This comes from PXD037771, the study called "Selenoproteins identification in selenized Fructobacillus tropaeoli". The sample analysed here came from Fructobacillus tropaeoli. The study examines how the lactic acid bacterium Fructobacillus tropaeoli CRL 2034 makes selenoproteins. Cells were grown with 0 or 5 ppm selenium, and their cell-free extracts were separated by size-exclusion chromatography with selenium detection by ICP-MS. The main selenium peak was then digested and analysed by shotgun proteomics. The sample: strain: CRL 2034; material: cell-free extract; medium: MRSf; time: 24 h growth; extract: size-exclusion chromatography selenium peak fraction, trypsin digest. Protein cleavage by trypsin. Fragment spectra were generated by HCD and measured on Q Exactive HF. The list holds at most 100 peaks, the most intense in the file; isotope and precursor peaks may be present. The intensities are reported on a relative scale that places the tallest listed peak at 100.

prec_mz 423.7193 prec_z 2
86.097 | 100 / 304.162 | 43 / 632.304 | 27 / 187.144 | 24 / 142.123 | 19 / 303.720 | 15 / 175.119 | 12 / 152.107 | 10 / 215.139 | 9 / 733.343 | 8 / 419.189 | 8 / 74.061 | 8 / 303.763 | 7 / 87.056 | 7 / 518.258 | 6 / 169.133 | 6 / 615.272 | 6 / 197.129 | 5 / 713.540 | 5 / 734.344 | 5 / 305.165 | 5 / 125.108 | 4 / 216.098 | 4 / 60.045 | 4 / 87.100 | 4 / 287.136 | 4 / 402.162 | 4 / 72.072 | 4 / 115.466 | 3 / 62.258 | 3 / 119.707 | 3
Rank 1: LTNVDER
Estimated confidence: 0.99
Modifications: none | Formula: C34H59N11O14 | Matched intensity: 78% | Bonds covered: 6 of 6 | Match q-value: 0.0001 | Organism: Fructobacillus tropaeoli | Measured neutral mass: 845.424 Da | Order taken from the database: none
Ion assignments:
74.061,imm. T
86.097,imm. L/I
87.056,imm. N
87.100,imm. L/I isotope
175.119,y1
187.144,a2
197.129,b2-H2O
215.139,b2
216.098,internal TN
287.136,y2-NH3
304.162,y2
305.165,y2 isotope
402.162,y3-NH3
419.189,y3
518.258,y4
615.272,y5-NH3
632.304,y5
733.343,y6
734.344,y6 isotope